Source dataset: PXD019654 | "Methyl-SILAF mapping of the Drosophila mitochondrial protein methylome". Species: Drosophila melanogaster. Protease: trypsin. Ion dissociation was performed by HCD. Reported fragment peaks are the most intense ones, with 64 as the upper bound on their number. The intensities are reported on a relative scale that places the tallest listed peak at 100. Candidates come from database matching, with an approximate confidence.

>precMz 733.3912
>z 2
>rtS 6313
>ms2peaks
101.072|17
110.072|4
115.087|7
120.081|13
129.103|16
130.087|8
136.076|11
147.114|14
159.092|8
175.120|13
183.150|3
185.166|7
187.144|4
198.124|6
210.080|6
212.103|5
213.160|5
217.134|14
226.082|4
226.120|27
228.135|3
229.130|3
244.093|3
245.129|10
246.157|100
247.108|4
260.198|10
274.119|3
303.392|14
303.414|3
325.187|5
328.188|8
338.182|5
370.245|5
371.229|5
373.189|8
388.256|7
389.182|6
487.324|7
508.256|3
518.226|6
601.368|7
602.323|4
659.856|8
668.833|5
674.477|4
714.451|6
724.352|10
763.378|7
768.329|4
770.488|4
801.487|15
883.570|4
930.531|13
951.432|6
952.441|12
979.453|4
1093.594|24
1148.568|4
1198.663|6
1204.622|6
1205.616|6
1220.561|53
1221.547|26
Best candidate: FPQYESLNVQIK
Assignment confidence: very high
Alternatives: none
Modifications: none
Elemental formula: C68H104N16O20
Calculated mass: 1464.7613 Da
Precursor mass error: +4.5 ppm
Bonds covered: 11 of 11
Protein: Mitochondrial ribosomal protein L48, isoform A (mRpL48, Q9VQ35)
Location: 43-54
Order not fixed by the main ion series: none
Assigned peaks: Q immonium = 101.072; F immonium = 120.081; y1-H2O = 129.103; y1-NH3 = 130.087; Y immonium = 136.076; y1 = 147.114; a2 = 217.134; b2 = 245.129; y2 = 260.198; y3-H2O = 370.245; y3-NH3 = 371.229; b3 = 373.189; y3 = 388.256; internal PQY = 389.182; y4 = 487.324; internal PQYE = 518.226; y5 = 601.368; y10-H2O++ = 602.323; y11++ = 659.856; y6 = 714.451; y7 = 801.487; y8 = 930.531; b8 = 979.453; y9 = 1093.594; y10-NH3 = 1204.622; y10-NH3 isotope = 1205.616